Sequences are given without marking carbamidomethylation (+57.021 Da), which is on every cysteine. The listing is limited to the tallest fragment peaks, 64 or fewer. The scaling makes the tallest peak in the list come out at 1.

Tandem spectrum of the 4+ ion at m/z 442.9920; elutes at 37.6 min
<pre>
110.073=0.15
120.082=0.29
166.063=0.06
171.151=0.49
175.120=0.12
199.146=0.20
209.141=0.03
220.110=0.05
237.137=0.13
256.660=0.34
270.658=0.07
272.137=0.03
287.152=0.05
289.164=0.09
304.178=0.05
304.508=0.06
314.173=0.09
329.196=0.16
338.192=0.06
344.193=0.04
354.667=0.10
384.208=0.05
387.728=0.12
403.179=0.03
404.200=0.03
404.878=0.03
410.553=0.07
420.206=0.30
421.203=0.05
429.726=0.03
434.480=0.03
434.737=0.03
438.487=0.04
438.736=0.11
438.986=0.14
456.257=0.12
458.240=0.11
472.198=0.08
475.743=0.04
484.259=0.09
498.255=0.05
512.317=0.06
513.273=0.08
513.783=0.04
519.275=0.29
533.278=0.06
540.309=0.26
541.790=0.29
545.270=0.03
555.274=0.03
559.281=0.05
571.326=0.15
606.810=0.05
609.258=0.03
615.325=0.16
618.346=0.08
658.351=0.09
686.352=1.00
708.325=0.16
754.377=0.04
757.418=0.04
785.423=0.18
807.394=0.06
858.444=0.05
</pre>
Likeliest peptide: FRVHFGNHVVMNRR
Probability correct: 0.99
PTMs: none
Calculated mass: 1767.9216 Da
Precursor error: +9.8 ppm
Source protein: Galactoside-binding soluble lectin 13 (LGALS13, Q9UHV8)
Precursor neutral mass: 1767.939 Da
Peak identities: 541.79 y9++, 120.08 F immonium, 540.31 b4, 615.33 y10++, 110.07 H immonium, 438.99 precursor-NH3++++ iso1, 175.12 y1, 456.26 y7++, 387.73 y6++, 438.74 precursor-NH3++++, 658.35 y5-NH3, 270.66 b4++, 410.55 y10+++, 533.28 y9-NH3++, 304.51 y7+++, 338.19 y5++, 512.32 a4, 304.18 b2, 559.28 y4-NH3, 858.44 b7, 287.15 b2-NH3, 606.81 y10-NH3++, 384.21 int. VHF, 498.26 b8++, 438.49 precursor-H2O++++, 757.42 y6-NH3, 344.19 b5++, 429.73 b7++

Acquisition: Sample: Homo sapiens. The enzyme used for digestion was trypsin. These are HCD spectra.